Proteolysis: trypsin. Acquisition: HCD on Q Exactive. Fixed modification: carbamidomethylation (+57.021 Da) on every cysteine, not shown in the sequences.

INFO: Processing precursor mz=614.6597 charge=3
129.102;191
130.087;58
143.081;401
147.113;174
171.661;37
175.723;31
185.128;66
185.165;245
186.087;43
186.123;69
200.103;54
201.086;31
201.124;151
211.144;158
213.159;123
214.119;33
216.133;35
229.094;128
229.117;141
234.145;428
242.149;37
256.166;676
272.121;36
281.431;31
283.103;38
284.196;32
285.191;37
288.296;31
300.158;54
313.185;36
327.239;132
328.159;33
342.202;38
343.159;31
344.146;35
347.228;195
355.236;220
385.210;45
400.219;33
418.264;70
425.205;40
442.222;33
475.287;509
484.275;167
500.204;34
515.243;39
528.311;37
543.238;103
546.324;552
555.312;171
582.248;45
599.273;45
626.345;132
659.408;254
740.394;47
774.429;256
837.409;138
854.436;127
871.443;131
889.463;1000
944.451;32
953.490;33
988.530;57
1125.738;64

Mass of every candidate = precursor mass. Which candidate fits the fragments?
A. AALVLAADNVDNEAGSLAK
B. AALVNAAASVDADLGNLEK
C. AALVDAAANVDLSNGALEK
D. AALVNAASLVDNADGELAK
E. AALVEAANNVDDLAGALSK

Option E. b and y ions matched to peaks: 7 for A, 4 for B, 4 for C, 4 for D and 18 for E.

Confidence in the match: 0.99
Peak identities:
147.113 → y1
234.145 → y2
347.228 → y3
418.264 → y4
475.287 → y5
546.324 → y6
659.408 → y7
774.429 → y8
889.463 → y9
988.530 → y10
143.081 → b2
256.166 → b3
355.236 → b4
484.275 → b5
555.312 → b6
626.345 → b7
740.394 → b8
854.436 → b9
129.102 → y1-H2O
130.087 → y1-NH3
216.133 → y2-H2O
201.124 → y4-NH3 2+
528.311 → y6-H2O
871.443 → y9-H2O
837.409 → b9-NH3
327.239 → a4
185.128 → AL internal
185.165 → LV-CO internal
186.087 → AN internal
186.123 → NV-CO internal
200.103 → AGA internal
201.086 → EA internal
213.159 → LV internal
214.119 → NV internal
229.094 → NN internal
229.117 → VE internal
242.149 → LAG internal
284.196 → ALV internal
300.158 → VEA internal
313.185 → LAGA internal
328.159 → NNV internal
342.202 → LVE internal
344.146 → DDL internal